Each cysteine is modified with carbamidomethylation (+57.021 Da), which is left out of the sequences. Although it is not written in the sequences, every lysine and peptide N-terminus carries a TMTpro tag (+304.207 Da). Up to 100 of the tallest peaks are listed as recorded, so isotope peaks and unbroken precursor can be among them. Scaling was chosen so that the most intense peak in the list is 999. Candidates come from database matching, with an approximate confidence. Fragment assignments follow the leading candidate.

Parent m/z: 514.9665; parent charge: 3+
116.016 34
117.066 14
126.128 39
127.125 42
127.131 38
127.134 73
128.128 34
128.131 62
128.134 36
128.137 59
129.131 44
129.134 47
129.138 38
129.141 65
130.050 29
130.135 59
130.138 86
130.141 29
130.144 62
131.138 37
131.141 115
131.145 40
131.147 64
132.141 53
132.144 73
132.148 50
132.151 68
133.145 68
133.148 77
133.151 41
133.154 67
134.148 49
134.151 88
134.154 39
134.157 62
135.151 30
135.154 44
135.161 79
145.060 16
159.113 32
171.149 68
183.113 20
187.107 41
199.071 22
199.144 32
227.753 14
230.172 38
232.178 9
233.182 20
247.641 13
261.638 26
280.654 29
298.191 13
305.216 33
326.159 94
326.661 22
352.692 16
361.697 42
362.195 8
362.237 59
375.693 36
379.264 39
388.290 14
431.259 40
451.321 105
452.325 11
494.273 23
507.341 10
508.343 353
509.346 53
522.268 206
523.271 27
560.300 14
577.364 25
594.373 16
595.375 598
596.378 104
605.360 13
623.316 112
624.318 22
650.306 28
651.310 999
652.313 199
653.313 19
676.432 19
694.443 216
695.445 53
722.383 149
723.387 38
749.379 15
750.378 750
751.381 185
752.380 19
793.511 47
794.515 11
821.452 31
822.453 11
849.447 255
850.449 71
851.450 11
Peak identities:
651.310  b3+
750.378  b4+
595.375  y3+
508.343  y2+
849.447  b5+
694.443  y4+
522.268  b2+
652.313  b3+ 13C
751.381  b4+ 13C
722.383  a4+
131.141  reporter
623.316  a3+
451.321  y1+
596.378  y3+ 13C
134.151  reporter
130.138  reporter
135.161  reporter
133.148  reporter
132.144  reporter
127.134  reporter
850.449  b5+ 13C
133.145  reporter
132.151  reporter
171.149  int. VV-CO
133.154  reporter
129.141  reporter
131.147  reporter
128.131  reporter
130.144  reporter
134.157  reporter
128.137  reporter
130.135  reporter
362.237  b1+
695.445  y4+ 13C
132.141  reporter
509.346  y2+ 13C
132.148  reporter
134.148  reporter
129.134  reporter
793.511  y5+
129.131  reporter
135.154  reporter
127.125  reporter
187.107  int. VS
133.151  reporter
131.145  reporter
134.154  reporter
126.128  reporter
127.131  reporter
723.387  a4+ 13C
129.138  reporter
131.138  reporter
128.134  reporter
128.128  reporter
305.216  tag ion
159.113  int. VS-CO
199.144  int. VV
821.452  a5+
135.151  reporter
130.141  reporter
523.271  b2+ 13C
577.364  y3-H2O+
494.273  a2+
624.318  a3+ 13C
676.432  y4-H2O+
752.380  b4+ 13C2
653.313  b3+ 13C2
145.060  int. SG
117.066  int. SG-CO
298.191  y3++
851.450  b5+ 13C2
822.453  a5+ 13C
794.515  y5+ 13C
452.325  y1+ 13C
Sequence: GCEVVVSGK, 0.99
Formula: C54[13C]14H117N13[15N]4O20S | Mass error: +2.9 ppm | Matched intensity: 91% | Observed mass: 1541.878 Da | Order not shown by the fragments: none

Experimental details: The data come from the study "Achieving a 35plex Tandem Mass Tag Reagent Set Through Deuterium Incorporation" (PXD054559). Sample from Homo sapiens. Proteolysis was carried out with trypsin. The data were collected using HCD fragmentation.